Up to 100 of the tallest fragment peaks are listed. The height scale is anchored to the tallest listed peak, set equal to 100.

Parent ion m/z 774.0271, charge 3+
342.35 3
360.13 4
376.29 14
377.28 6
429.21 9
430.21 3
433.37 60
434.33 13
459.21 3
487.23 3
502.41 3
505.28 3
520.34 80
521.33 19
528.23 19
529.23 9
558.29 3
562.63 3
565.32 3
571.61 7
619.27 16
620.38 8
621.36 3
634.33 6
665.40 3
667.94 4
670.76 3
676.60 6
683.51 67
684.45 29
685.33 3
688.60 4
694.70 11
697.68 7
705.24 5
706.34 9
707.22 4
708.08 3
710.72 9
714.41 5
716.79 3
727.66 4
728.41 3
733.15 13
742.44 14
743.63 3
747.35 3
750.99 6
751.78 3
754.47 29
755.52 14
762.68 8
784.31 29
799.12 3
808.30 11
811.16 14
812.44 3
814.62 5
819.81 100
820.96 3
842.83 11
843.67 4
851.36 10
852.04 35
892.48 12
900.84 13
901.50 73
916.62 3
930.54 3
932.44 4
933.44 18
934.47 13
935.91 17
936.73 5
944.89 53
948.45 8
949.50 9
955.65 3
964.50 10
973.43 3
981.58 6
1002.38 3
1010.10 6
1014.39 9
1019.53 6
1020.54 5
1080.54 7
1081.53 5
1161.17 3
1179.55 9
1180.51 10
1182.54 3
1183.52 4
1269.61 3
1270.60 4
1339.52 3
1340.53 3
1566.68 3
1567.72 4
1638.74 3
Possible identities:
  (ac)-MEGC(cam)VSNLM(ox)VC(cam)NLAYSGK(tmt) [99%]
Modifications: acetylation on the N-terminus, carbamidomethylation on C4, oxidation on M9, carbamidomethylation on C11 and a TMT 6/10/11-plex tag on K18 | Chemical formula: C93[13C]4H159N24[15N]O32S4 | Calculated monoisotopic mass: 2319.0570 Da | Mass error: +1.0 ppm | Intensity explained: 54% | Backbone bonds with an ion: 13 of 17 | Protein match: 26S proteasome non-ATPase regulatory subunit 10 (PSMD10, O75832) | Location: 1-18 | Protein's organism: Homo sapiens | Order not shown by the fragments: M1-G3, C4-V5, N12-L13
Matched peaks: 819.81 is b14^2; 520.34 is y3; 683.51 is y4; 433.37 is y2; 684.45 is y4+i; 754.47 is y5; 784.31 is b13^2; 521.33 is y3+i; 933.44 is b8; 619.27 is b5; 376.29 is y1; 755.52 is y5+i; 434.33 is y2+i; 900.84 is b15^2 or y14^2; 934.47 is b8+i; 694.70 is y10^2; 808.30 is y12^2; 851.36 is y13^2; 1179.55 is b10; 706.34 is b6; 620.38 is b5+i; 1080.54 is b9; 981.58 is y7; 750.99 is y11^2; 1081.53 is b9+i; 360.13 is b3; 707.22 is b6+i; 502.41 is y3-H2O; 665.40 is y4-H2O; 1339.52 is b11; 1566.68 is b13

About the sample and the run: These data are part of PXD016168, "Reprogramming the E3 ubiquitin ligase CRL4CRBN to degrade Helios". Taxon: Homo sapiens. The sample: run type: fraction series; strain: Jurkat; material: cells; health: T-cell acute lymphoblastic leukemia cell line; time: 4 hours; tmt channels: vehicle (DMSO) x3, ALV1 1 µM, ALV2 1 µM; fraction: 15. Protease for the digest: trypsin. Fragmentation: CID; instrument: Orbitrap Fusion Lumos. MS2 resolution: low (0.5 m/z tolerance).